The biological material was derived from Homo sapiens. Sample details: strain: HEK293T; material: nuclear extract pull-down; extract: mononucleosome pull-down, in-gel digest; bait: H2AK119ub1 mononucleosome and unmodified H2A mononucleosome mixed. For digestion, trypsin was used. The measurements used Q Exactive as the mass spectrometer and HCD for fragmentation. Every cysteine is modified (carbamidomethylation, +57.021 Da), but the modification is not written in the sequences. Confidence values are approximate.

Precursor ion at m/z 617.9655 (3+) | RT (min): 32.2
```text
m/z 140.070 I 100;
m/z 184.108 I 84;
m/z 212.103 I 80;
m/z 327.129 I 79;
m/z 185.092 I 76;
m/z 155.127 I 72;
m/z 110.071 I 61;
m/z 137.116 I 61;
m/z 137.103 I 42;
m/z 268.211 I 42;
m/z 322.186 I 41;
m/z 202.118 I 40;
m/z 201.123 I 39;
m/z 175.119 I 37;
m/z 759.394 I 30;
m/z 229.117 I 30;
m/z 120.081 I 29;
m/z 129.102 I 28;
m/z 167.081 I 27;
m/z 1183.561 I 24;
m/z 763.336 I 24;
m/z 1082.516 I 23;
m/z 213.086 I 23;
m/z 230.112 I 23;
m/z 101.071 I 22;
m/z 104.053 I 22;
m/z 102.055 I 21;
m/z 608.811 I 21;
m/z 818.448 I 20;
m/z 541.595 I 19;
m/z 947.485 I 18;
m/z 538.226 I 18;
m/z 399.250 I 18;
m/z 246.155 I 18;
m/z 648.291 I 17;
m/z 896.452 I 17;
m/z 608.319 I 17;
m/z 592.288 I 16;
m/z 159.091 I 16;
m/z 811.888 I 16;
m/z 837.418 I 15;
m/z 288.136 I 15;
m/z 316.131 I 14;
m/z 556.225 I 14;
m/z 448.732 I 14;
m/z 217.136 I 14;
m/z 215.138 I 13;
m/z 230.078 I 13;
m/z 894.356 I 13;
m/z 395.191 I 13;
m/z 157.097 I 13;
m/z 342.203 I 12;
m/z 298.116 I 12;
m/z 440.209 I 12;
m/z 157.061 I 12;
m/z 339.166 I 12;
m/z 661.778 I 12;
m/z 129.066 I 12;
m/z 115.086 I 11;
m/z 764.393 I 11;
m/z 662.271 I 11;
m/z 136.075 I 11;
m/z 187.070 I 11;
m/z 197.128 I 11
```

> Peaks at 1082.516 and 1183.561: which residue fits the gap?
For a gap of 101.045, the match is threonine (T), with residue mass 101.048.

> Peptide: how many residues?
Number of residues: 16.

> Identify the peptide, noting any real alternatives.
QTPNDLTGEHSCIMLK[Label:13C(6)15N(2)]
Match confidence: 99%
Lower-ranked matches: none close

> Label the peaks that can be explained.
155.127 y1, 268.211 y2, 399.250 y3, 759.394 y6, 896.452 y7, 448.732 y7^2, 1082.516 y9, 1183.561 y10, 592.288 y10^2, 811.888 y14^2, 541.595 y14^3, 230.112 b2, 137.116 y1-H2O, 212.103 b2-H2O, 213.086 b2-NH3, 538.226 b5-H2O, 661.778 b12-H2O^2, 662.271 b12-NH3^2, 101.071 a1, 202.118 a2, 327.129 int(PND), 440.209 int(PNDL), 102.055 Imm-E, 104.053 Imm-M, 110.071 Imm-H